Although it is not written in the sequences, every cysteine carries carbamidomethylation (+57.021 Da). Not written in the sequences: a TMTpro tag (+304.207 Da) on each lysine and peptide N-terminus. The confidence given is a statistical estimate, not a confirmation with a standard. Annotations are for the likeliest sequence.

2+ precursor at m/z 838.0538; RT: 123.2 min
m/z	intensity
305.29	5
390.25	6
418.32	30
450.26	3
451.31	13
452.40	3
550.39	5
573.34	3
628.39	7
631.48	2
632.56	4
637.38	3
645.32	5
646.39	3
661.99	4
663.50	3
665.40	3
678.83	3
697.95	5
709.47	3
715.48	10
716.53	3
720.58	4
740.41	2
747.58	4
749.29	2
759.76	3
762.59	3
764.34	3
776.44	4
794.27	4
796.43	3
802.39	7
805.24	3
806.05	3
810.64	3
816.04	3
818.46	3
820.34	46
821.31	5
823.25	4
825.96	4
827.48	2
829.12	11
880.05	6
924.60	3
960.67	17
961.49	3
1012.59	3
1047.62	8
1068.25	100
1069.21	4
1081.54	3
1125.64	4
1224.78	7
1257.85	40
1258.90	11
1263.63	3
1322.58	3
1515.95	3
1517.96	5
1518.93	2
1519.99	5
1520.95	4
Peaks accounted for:
| m/z | ion |
|---|---|
| 1257.85 | y9 |
| 418.32 | b1 |
| 960.67 | y6 |
| 451.31 | y1 |
| 1258.90 | y9 13C |
| 829.12 | p-18^2 |
| 715.48 | b4 |
| 1047.62 | y7 |
| 1224.78 | b9 |
| 628.39 | b3 |
| 390.25 | a1 |
| 550.39 | y2 |
| 1125.64 | b8 |
| 776.44 | y4 |
| 716.53 | b4 13C |
| 663.50 | y3 |
| 961.49 | y6 13C |
| 1012.59 | b7 |
| 452.40 | y1 13C |
Rank 1: LPLSPSLLVK (confident)
Modified residues: only the fixed ones | Molecular formula: C67[13C]14H141N13[15N]4O19 | Calculated monoisotopic mass: 1674.0941 Da | Precursor error: -0.6 ppm | Observed mass: 1674.093 Da

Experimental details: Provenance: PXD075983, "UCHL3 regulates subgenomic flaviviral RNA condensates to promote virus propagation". Organism: Homo sapiens. Experimental condition: strain: HEK293; material: streptavidin pulldown of cell lysate; extract: biotinylated proteins (BASU proximity labelling, streptavidin enrichment); mixed conditions: ZIKV sfRNA-BoxB or control RNA motif, Zika virus or mock infection. The proteins were cleaved with trypsin. Setup: Q Exactive HF, CID. Expect fragment mass errors of up to 0.5 m/z.